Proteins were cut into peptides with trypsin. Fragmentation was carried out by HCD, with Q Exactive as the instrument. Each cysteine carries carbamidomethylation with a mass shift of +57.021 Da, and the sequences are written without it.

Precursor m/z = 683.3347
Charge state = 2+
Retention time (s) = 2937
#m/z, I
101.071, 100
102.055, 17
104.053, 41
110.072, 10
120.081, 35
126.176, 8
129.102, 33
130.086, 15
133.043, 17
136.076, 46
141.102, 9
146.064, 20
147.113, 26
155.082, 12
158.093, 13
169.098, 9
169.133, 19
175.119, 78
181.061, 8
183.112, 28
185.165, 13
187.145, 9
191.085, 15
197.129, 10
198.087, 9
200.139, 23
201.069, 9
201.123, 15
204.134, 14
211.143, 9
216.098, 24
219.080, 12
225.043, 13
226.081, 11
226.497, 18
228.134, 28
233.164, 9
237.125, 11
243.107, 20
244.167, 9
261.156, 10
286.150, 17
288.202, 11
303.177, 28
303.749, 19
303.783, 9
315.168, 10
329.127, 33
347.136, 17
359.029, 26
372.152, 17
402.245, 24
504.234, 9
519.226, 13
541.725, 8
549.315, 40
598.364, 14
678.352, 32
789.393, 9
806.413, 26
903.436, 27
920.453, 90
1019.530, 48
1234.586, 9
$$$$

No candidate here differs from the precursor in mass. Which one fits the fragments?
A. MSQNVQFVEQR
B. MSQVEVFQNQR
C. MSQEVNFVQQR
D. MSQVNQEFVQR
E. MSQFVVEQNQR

Option D: MSQVNQEFVQR. Matched ions (b and y): 7 for A, 6 for B, 5 for C, 10 for D and 5 for E.

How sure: very high, 99%
Explained peaks:
101.07 → imm Q
920.45 → y7
175.12 → y1
1019.53 → y8
104.05 → imm M
549.32 → y4
120.08 → imm F
329.13 → b3-18
678.35 → y5
228.13 → internal QV
303.18 → y2
903.44 → y7-17
806.41 → y6
402.25 → y3
216.10 → internal SQ
200.14 → internal QV-28
243.11 → internal NQ
286.15 → y2-17
102.06 → imm E
347.14 → b3
372.15 → internal NQE
191.09 → a2
158.09 → y1-17
219.08 → b2
315.17 → internal SQV
201.07 → b2-18
789.39 → y6-17
198.09 → internal SQ-18